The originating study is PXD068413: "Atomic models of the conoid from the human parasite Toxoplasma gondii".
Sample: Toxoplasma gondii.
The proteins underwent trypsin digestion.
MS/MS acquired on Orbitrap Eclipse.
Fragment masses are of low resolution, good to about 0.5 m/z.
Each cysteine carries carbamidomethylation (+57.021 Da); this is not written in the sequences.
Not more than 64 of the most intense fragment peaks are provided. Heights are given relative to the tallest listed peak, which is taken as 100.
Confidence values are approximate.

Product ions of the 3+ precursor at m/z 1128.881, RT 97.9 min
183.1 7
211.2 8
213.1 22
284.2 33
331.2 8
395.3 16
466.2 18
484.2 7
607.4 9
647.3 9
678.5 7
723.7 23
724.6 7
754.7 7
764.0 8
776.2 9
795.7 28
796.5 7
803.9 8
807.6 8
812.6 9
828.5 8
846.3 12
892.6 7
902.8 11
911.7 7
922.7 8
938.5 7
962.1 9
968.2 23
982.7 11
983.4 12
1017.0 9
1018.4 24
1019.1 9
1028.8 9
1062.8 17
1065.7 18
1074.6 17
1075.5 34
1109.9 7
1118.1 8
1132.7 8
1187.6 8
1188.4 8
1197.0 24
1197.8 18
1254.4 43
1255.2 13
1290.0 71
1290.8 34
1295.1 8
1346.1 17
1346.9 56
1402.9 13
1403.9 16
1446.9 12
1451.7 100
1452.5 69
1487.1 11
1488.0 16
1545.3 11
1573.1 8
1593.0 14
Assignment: EAPDAPLLADEDIACLTPAEESFLLEQDRR
Confidence: near certain
PTMs: only the fixed ones; Chemical formula: C145H230N38O53S; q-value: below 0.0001; Neutral mass: 3383.621 Da
Peak identities: 183.1 is b_2-H2O; 331.2 is y_2; 466.2 is b_5-H2O; 484.2 is b_5; 795.7 is y_13++; 807.6 is b_8; 902.8 is y_15++; 982.7 is y_16++ or b_19++; 1018.4 is y_17++; 1065.7 is y_18-H2O++; 1074.6 is y_18++; 1187.6 is y_20-H2O++; 1197.0 is y_20++; 1254.4 is y_21++; 1290.0 is y_22++; 1346.1 is y_23++; 1402.9 is y_24++; 1451.7 is y_25++; 1487.1 is y_26++; 1593.0 is y_28++